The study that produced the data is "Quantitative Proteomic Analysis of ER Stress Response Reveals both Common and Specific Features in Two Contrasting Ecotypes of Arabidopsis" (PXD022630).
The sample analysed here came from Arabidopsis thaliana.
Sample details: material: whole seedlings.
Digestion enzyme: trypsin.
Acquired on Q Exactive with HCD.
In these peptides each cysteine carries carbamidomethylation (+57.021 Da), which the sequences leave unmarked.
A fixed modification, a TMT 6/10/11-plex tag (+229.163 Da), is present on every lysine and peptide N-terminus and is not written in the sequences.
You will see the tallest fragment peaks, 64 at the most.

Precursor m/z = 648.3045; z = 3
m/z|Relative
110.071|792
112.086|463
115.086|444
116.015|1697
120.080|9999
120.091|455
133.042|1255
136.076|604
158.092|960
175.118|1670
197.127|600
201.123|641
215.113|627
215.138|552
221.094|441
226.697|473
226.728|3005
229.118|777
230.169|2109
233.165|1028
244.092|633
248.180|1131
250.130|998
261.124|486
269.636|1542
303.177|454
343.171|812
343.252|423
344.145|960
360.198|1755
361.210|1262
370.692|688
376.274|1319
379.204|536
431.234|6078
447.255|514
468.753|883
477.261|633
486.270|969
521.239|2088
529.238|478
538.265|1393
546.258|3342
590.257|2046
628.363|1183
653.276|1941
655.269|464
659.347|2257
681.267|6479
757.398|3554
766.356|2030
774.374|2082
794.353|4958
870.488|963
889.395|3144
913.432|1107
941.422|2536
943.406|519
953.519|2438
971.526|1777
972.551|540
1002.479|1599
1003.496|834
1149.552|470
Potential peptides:
1. MCCLFIN[Deamidated]DLDAGAGR [99%]
Mods: deamidation on N7 | Chemical formula: C78[13C]4H132N21[15N]O26S3 | Calculated monoisotopic mass: 1941.8950 Da | Share of listed intensity explained: 65% | Cleavages seen: 13 of 14
Peak annotations: 175.12 = y1 +R | 303.18 = y3 +AG | 360.20 = y4 +G | 431.23 = y5 +A | 546.26 = y6 +D | 659.35 = y7 +L | 774.37 = y8 +D | 889.40 = y9 +N[Deamidated] | 1002.48 = y10 +I | 1149.55 = y11 +F | 361.21 = b1 +M | 521.24 = b2 +C | 681.27 = b3 +C | 794.35 = b4 +L | 941.42 = b5 +F | 158.09 = y1-NH3 | 215.11 = y2-NH3 | 343.17 = y4-NH3 | 529.24 = y6-NH3 | 653.28 = a3 | 766.36 = a4 | 913.43 = a5 | 201.12 = int. IN[Deamidated]-CO | 229.12 = int. IN[Deamidated] | 244.09 = int. DAG | 344.15 = int. IN[Deamidated]D | 112.09 = R-NH3 immonium | 120.08 = F immonium | 133.04 = C(cam) immonium | 230.17 = tag ion | 1003.50 = y10 M+1